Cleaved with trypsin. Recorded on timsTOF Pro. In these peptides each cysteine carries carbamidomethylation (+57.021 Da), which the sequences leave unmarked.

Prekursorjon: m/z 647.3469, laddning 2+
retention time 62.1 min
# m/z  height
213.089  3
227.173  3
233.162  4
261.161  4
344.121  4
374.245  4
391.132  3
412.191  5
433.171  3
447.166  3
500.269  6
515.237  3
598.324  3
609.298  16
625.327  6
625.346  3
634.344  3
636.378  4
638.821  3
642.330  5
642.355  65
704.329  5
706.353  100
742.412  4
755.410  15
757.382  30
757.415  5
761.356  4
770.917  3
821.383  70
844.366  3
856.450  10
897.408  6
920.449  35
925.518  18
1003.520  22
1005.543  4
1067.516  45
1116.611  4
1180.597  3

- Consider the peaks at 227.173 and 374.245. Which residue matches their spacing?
  Here the gap is 147.072, a match for phenylalanine (F) with its residue mass of 147.068.

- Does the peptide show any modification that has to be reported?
  Yes. Modification list: oxidation on M8.

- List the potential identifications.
  ILFVDPSM[Oxidation]TVR
Conf.: 95%

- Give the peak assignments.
  227.173  b2
233.162  int(LF-CO)
261.161  int(LF)
374.245  b3
433.171  int(PSM[Oxidation]T)
609.298  y5
642.355  y6-CH4SO
706.353  y6
757.382  y7-CH4SO
821.383  y7
856.450  y8-CH4SO
920.449  y8
1003.520  y9-CH4SO
1067.516  y9
1180.597  y10